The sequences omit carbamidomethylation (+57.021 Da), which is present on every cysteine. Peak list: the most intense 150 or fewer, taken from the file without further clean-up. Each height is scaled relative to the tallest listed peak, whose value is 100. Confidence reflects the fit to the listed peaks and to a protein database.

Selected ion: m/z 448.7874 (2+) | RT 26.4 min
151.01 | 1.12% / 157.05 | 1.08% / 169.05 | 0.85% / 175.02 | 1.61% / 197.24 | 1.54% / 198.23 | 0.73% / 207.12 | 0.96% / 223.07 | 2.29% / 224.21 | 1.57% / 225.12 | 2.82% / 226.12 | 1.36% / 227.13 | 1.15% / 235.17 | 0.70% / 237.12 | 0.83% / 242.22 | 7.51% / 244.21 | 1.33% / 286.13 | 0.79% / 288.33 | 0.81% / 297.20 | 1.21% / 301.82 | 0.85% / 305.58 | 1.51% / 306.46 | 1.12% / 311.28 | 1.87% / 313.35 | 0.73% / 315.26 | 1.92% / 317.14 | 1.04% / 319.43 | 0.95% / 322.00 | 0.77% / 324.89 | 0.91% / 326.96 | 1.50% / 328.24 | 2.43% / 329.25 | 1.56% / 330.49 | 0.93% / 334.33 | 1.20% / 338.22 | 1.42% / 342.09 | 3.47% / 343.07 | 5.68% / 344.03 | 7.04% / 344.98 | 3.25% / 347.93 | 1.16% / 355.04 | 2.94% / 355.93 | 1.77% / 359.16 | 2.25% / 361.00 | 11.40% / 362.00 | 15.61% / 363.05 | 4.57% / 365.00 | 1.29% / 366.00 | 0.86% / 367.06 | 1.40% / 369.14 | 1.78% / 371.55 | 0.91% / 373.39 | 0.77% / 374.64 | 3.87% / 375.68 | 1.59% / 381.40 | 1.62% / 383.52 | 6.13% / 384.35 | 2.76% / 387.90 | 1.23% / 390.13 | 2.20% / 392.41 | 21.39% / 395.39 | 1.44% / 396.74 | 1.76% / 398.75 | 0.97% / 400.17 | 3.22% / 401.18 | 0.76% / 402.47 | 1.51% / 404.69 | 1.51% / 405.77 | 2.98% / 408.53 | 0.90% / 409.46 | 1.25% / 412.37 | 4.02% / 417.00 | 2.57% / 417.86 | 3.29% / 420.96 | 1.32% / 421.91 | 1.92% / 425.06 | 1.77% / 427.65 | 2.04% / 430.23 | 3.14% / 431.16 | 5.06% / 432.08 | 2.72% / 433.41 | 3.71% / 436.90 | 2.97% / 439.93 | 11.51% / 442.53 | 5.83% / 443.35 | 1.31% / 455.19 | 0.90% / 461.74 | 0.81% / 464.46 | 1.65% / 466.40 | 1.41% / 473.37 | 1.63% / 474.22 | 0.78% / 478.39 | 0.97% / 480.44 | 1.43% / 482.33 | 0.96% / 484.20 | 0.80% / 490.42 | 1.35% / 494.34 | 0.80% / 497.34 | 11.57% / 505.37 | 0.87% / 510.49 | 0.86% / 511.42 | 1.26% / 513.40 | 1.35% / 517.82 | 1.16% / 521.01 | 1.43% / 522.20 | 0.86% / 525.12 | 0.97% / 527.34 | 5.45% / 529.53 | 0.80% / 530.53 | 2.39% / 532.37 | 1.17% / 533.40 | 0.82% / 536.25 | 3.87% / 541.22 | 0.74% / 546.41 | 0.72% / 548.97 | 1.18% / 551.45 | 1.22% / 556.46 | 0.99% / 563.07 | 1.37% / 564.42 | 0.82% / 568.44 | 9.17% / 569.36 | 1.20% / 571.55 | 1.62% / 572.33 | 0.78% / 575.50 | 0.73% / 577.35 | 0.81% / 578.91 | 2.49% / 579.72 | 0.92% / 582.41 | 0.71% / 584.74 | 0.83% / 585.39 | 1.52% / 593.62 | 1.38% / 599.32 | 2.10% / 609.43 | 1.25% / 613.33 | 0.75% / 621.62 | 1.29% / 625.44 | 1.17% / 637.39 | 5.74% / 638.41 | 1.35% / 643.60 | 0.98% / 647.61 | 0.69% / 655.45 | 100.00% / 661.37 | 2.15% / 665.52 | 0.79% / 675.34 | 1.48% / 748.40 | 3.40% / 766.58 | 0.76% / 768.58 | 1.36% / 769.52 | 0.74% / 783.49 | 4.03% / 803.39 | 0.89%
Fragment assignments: 568.44 [y_5], 655.45 [y_6], 328.24 [y_6++], 783.49 [y_7], 392.41 [y_7++], 242.22 [b_2], 637.39 [y_6-H2O], 225.12 [b_2-NH3], 497.34 [y_4 or b_5], 439.93 [precursor-H2O++], 569.36 [y_5 13C], 638.41 [y_6-H2O 13C]
Peptide call: LKSAPRPK (very high)
Theoretical neutral mass: 895.5603 Da
Precursor error: -0.1 ppm
Organism: Pogona vitticeps
Precursor neutral mass: 895.560 Da

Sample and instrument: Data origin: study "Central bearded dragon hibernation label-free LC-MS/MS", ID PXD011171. Derived from Pogona vitticeps. Proteolysis: trypsin. Tandem mass spectra were obtained on Orbitrap Fusion Lumos. Fragments were measured at unit resolution, so match them within 0.5 m/z.